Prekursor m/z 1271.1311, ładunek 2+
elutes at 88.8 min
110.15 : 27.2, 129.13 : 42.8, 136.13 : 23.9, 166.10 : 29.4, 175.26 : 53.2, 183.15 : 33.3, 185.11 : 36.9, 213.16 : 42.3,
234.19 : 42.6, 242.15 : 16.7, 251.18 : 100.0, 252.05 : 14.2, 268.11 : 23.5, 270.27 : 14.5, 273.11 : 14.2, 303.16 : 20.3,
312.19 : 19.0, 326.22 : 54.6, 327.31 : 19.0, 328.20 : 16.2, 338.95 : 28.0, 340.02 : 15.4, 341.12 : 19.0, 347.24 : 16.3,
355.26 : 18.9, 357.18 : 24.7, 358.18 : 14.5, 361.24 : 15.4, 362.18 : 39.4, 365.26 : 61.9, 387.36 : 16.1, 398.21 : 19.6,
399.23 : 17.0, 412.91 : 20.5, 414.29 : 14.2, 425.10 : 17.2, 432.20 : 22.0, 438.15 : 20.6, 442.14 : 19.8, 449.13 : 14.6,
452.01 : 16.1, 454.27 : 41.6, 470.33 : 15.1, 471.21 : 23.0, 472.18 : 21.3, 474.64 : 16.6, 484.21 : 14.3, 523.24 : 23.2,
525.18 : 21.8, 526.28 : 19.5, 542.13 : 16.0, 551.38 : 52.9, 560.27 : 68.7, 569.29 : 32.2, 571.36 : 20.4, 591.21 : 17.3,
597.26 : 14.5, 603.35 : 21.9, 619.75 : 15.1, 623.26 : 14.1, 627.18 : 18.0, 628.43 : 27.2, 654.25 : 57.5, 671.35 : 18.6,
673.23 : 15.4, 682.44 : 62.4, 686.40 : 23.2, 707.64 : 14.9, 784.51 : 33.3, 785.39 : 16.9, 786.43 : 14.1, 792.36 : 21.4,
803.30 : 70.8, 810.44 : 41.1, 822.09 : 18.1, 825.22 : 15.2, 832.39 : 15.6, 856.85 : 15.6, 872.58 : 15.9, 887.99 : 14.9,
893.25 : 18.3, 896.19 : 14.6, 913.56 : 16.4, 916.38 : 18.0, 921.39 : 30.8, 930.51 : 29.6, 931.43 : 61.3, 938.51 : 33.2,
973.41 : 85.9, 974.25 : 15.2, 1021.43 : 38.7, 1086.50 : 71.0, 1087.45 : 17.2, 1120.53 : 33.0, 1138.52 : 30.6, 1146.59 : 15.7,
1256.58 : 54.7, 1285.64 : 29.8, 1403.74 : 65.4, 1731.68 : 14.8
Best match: IHNGEMQQTVFGILGINEQEQR
How sure: near certain
Also possible: none found
Mass error: +1.4 ppm
Matched intensity: 44%
Bonds covered: 16 of 21
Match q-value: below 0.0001
Observed mass: 2540.248 Da
Marked peaks: 175.26 y1 | 303.16 y2 | 432.20 y3 | 560.27 y4 | 803.30 y6 | 916.38 y7 | 973.41 y8 | 1086.50 y9 | 1256.58 y11 | 1403.74 y12 | 930.51 y16^2+ | 251.18 b2 | 365.26 b3 | 551.38 b5 | 682.44 b6 | 810.44 b7 | 938.51 b8 | 1138.52 b10 | 1285.64 b11 | 414.29 y3-H2O | 671.35 y5-H2O | 347.24 b3-H2O | 792.36 b7-H2O | 921.39 b8-NH3 | 1021.43 b9-H2O | 1120.53 b10-H2O | 523.24 a5 | 110.15 imm(H) | 974.25 y8 M+1 | 1087.45 y9 M+1

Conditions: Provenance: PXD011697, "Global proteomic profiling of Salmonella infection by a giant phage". Sample conditions: organism: Salmonella enterica serovar Typhimurium; material: cells; medium: M9CA medium with glucose. The peptides result from digestion with trypsin. The mass spectrometer used for acquisition was Orbitrap Fusion Lumos. Fragments were measured at unit resolution, so match them within 0.5 m/z.